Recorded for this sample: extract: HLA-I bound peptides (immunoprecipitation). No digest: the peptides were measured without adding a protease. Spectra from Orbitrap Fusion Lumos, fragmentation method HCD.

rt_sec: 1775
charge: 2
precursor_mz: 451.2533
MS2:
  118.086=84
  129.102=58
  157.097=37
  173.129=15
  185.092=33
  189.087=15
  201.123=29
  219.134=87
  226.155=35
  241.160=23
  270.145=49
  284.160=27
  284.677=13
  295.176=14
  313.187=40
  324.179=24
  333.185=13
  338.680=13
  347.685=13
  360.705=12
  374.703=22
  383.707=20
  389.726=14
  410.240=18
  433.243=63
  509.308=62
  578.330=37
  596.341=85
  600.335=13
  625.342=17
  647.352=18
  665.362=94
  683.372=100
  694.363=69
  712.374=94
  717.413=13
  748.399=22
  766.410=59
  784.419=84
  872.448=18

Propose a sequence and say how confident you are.
- SPKPVSSTV (confidence 0.99)

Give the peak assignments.
- y1+, 118.086
- a2+, 157.097
- b2+, 185.092
- internal ST, 189.087
- y2-H2O+, 201.123
- y2+, 219.134
- internal PK, 226.155
- internal PVS, 284.160
- b3-H2O+, 295.176
- b3+, 313.187
- b7-H2O++, 333.185
- b8-H2O++, 383.707
- b4+, 410.240
- b5+, 509.308
- b6-H2O+, 578.330
- b6+, 596.341
- b7-H2O+, 665.362
- b7+, 683.372
- y7+, 717.413
- b8-H2O+, 766.410
- b8+, 784.419

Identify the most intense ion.
The ion b7+ accounts for m/z 683.372: the first 7 residues (SPKPVSS), charge 1+.

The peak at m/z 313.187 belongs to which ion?
That's b3+ at m/z 313.187, in other words the first 3 residues (SPK), charge 1+.

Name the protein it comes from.
E3 ubiquitin-protein ligase HECTD1 (HECTD1, Q9ULT8), residues 1345 to 1353.